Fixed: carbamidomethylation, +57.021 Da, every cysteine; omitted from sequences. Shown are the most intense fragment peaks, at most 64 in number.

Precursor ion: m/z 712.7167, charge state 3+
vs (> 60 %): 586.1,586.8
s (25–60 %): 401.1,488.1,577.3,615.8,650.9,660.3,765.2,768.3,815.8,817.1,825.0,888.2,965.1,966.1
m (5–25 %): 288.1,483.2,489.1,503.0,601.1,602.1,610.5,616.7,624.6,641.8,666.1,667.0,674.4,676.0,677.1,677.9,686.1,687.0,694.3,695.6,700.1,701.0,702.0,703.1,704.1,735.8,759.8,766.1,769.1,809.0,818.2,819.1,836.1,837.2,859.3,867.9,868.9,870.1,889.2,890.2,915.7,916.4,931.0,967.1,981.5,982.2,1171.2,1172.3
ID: FQQVYVAEPSVADTISILR - near certain
PTMs: none | Chemical formula: C97H154N24O30 | Calculated mass: 2135.1263 Da | Precursor mass error: +0.9 ppm | Explained intensity: 61% | Bond coverage: 13 of 18 | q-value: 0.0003 | Neutral mass: 2135.128 Da | Stretches of unproven order: F1-Q2, Q3-V4, P9-V11, D13-T14
Peak annotations:
- y(2), 288.1
- y(3), 401.1
- y(4), 488.1
- y(4) M+1, 489.1
- b(4), 503.0
- y(11)²⁺, 586.8
- y(5), 601.1
- y(5) M+1, 602.1
- b(11)-H2O²⁺, 615.8
- b(11)²⁺, 624.6
- y(12)²⁺, 650.9
- b(12)²⁺, 660.3
- b(5), 666.1
- y(13)²⁺, 686.1
- y(14)²⁺, 735.8
- b(6), 765.2
- b(6) M+1, 766.1
- b(14)²⁺, 768.3
- b(15)-H2O²⁺, 815.8
- y(7) or y(15)²⁺, 817.1
- b(15)²⁺, 825.0
- b(7), 836.1
- b(7) M+1, 837.2
- b(16)-H2O²⁺, 859.3
- y(8), 888.2
- y(8) M+1, 889.2
- b(17)-H2O²⁺, 915.7
- y(17)²⁺, 931.0
- b(8), 965.1
- b(18)²⁺, 981.5
- y(11), 1171.2
- y(11) M+1, 1172.3

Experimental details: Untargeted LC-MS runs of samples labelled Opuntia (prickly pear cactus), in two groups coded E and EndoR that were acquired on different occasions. The digest was prepared with trypsin. Fragmentation: CID. Fragment m/z values are accurate only to about 0.5.